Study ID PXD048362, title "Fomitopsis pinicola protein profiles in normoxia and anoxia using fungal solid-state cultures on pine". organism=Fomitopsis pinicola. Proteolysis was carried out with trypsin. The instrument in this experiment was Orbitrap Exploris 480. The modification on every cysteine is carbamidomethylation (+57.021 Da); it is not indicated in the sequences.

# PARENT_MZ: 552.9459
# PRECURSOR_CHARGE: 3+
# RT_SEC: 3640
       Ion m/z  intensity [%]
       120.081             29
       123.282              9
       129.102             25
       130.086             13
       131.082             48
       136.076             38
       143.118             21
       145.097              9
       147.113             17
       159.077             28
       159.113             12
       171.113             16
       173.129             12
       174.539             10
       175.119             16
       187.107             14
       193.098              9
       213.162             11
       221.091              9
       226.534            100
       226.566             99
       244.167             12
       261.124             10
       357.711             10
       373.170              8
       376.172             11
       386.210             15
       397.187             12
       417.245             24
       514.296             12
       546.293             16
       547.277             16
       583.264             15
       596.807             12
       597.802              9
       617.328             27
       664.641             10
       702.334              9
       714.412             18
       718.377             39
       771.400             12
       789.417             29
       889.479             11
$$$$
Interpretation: SAGYGFVSVATAEAAQK [strong, 90%]
Formula: C73H113N19O25
Mass error: +0.2 ppm
Matched intensity: 43%
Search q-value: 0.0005
From protein: RNA-binding domain-containing protein (FOMPIDRAFT_1040339, S8FQL4)
Precursor neutral mass: 1655.816 Da
Order not shown by the fragments: S1-A2, G3-V9, A14-Q16
Identified fragments:
120.081 → Imm-F
129.102 → y1-H2O+
130.086 → y1-NH3+
131.082 → a2+
136.076 → Imm-Y
147.113 → y1+
159.077 → b2+
386.210 → y8-H2O++
417.245 → y4+
546.293 → y5+
547.277 → prec-NH3+++
617.328 → y6+
718.377 → y7+
771.400 → y8-H2O+
789.417 → y8+